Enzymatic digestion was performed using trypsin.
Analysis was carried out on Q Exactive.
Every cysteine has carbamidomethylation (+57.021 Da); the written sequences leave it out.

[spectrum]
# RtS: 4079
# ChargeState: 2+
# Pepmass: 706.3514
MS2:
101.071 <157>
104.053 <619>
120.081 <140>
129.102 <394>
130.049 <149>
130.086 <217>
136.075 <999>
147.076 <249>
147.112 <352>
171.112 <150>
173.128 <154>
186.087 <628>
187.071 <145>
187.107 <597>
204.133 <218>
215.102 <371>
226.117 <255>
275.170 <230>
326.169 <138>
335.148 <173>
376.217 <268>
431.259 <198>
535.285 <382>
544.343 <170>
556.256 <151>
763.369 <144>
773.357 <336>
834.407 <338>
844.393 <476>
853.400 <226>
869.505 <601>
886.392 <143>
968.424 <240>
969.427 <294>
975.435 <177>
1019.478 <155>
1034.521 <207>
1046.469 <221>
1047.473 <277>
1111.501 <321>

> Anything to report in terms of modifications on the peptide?
No.

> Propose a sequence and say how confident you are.
DVYSLANNPQYK, fairly confident, 90%

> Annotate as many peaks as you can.
101.071 -> immonium Q, 129.102 -> y1-18, 130.086 -> y1-17, 136.075 -> immonium Y, 147.112 -> y1, 187.107 -> a2, 215.102 -> b2, 535.285 -> y4, 834.407 -> y7, 1034.521 -> y9
Probable second peptide in the scan: IMRGEADAMAVDGGEAYTAGK, charge 3, m/z 704.99; its peaks: 204.133 -> y2, 275.170 -> y3, 376.217 -> y4, 773.357 -> b7, 844.393 -> b8, 853.400 -> y9, 968.424 -> y10, 975.435 -> b9, 1046.469 -> b10